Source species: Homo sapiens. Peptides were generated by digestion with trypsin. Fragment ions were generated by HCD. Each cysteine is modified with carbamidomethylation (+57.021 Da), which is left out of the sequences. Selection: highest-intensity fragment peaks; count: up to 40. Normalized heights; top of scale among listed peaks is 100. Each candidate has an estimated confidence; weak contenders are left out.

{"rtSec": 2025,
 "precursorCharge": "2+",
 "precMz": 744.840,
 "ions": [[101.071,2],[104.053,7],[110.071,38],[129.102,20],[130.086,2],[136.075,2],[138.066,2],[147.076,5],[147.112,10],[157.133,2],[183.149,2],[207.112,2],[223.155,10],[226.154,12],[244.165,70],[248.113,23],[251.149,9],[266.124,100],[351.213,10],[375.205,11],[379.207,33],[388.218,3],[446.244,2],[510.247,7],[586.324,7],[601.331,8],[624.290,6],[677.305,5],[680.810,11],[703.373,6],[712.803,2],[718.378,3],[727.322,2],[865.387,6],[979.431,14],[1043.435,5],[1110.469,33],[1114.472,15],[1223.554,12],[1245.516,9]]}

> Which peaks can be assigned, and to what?
147.11  y1 +K
244.17  y2 +P
375.21  y3 +M
446.24  y4 +A
677.31  y6 +CA
865.39  y8 +ST
979.43  y9 +N
1110.47  y10 +M
1223.55  y11 +I
680.81  y12^2 +H
266.12  b3 +GAH
379.21  b4 +I
510.25  b5 +M
624.29  b6 +N
1043.44  b10
1114.47  b11 +A
1245.52  b12 +M
129.10  y1-18
130.09  y1-17
226.15  y2-18
248.11  b3-18
101.07  a2
351.21  a4
223.16  internal HI-28
251.15  internal HI
104.05  imm M
110.07  imm H

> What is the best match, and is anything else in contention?
GAHIMNSTCAAMPK (very strong)

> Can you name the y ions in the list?
y1, y2, y3, y4, y6, y8, y9, y10, y11 and y12.